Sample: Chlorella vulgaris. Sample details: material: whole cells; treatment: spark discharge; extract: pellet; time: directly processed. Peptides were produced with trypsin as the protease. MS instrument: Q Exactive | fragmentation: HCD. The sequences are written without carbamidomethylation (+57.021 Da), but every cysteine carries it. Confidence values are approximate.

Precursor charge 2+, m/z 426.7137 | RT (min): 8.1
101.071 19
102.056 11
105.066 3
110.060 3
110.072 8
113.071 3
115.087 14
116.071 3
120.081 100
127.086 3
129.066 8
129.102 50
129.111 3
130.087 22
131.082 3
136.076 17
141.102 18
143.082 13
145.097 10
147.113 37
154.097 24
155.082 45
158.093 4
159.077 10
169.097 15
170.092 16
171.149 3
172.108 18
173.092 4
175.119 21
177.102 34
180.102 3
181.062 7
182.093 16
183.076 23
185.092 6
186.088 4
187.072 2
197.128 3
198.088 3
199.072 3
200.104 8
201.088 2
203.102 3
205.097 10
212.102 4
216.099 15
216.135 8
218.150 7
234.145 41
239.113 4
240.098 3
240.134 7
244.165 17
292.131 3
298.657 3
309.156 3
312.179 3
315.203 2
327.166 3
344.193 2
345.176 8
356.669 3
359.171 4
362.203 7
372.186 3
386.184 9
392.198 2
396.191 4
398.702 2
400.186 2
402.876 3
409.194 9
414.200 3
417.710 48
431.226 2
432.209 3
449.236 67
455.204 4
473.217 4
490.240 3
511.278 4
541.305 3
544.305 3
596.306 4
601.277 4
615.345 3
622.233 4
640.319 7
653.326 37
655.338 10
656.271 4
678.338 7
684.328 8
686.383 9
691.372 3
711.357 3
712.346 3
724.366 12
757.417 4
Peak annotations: 147.113 y1 +K; 234.145 y2 +S; 362.203 y3 +Q; 449.236 y4 +S; 596.306 y5 +F; 298.657 y5(2+); 653.326 y6 +G; 327.166 y6(2+); 724.366 y7 +A; 200.104 b2 +QA; 129.102 y1-H2O; 130.087 y1-NH3; 216.135 y2-H2O; 344.193 y3-H2O; 345.176 y3-NH3; 431.226 y4-H2O; 432.209 y4-NH3; 182.093 b2-H2O; 183.076 b2-NH3; 239.113 b3-H2O; 240.098 b3-NH3; 386.184 b4-H2O; 473.217 b5-H2O; 601.277 b6-H2O; 101.071 a1; 172.108 a2; 417.710 prec-H2O(2+); 129.066 internal AG; 177.102 internal GF-CO; 198.088 internal SQ-H2O; 205.097 internal GF; 216.099 internal SQ; 292.131 internal GFS; 120.081 F immonium
First choice: QAGFSQSK
P(correct): 99%
Explained intensity: 59%; Cleavages seen: 7 of 7; Protein: Uncharacterized protein (D9Q98_003009, A0A9D4TVT0); Taxon: Chlorella vulgaris; Precursor neutral mass: 851.413 Da